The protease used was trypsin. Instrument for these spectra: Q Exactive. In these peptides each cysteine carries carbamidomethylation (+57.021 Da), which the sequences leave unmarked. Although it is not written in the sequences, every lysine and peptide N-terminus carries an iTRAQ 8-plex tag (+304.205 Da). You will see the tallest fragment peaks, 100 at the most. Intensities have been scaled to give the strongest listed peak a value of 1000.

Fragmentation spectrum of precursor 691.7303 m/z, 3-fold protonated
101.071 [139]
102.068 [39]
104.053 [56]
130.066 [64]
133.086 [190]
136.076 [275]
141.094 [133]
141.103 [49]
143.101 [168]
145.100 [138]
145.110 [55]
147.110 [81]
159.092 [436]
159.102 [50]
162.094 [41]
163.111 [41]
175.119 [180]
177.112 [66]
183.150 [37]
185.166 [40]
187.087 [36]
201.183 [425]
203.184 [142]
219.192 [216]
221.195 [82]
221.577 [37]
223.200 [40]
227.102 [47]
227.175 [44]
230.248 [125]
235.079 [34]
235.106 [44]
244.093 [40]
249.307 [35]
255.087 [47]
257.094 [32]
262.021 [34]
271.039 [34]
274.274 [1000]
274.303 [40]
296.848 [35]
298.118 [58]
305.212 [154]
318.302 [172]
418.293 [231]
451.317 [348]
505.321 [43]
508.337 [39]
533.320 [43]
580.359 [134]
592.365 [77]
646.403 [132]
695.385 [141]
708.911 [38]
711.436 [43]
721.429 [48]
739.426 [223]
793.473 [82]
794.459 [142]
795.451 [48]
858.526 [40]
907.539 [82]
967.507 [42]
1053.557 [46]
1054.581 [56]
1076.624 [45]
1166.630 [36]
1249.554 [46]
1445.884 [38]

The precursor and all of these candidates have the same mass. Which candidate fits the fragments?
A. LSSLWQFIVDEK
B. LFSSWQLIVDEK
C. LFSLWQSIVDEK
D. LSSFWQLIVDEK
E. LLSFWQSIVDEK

Option D: LSSFWQLIVDEK. Counting the matched b and y ions gives 9 for A, 9 for B, 7 for C, 11 for D and 7 for E.

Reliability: very high
Identified fragments: {"451.32": "y1 +K", "580.36": "y2 +E", "695.39": "y3 +D", "794.46": "y4 +V", "907.54": "y5 +I", "418.29": "b1 +L", "505.32": "b2 +S", "592.37": "b3 +S", "739.43": "b4 +F", "1053.56": "b6 +WQ", "1166.63": "b7 +L", "721.43": "b4-H2O", "711.44": "a4", "101.07": "Q immonium", "159.09": "W immonium", "305.21": "tag ion"}